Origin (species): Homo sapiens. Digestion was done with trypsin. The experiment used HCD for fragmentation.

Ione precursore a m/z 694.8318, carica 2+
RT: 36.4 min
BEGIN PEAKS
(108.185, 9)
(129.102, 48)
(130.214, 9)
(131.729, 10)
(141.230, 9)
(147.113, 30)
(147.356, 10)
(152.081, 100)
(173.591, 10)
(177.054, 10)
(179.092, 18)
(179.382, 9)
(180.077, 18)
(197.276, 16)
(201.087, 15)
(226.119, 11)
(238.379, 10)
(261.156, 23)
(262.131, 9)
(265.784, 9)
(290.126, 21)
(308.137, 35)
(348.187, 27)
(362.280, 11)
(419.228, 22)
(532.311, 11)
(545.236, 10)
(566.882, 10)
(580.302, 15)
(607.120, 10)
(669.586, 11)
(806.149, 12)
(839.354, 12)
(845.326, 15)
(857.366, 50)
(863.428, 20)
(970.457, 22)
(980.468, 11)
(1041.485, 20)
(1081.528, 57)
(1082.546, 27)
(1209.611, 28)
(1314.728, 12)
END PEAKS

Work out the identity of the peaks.
a1 = 152.081 | y10 = 1081.528 | b7 = 857.366 | y1-H2O = 129.102 | b2 = 308.137 | y1 = 147.113 | y11 = 1209.611 | y3 = 348.187 | y2 = 261.156 | y4 = 419.228 | b8 = 970.457 | b2-H2O = 290.126 | y8 = 863.428 | b9 = 1041.485 | b1 = 180.077 | AE internal = 201.087 | b7-H2O = 839.354 | y5 = 532.311

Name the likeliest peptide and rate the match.
(ac)-HQAFMAELASNK
Match confidence: 99%
Other possibilities: none

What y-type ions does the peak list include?
y1, y2, y3, y4, y5, y8, y10 and y11.

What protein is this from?
Spectrin beta chain, non-erythrocytic 1 (SPTBN1, Q01082), residues 1316 to 1327.

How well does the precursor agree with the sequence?
The m/z calculates to 694.8350, so the error is -4.6 ppm.

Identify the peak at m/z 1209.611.
The ion y11 gives the peak at m/z 1209.611; it corresponds to the last 11 residues (QAFMAELASNK), charge 1+.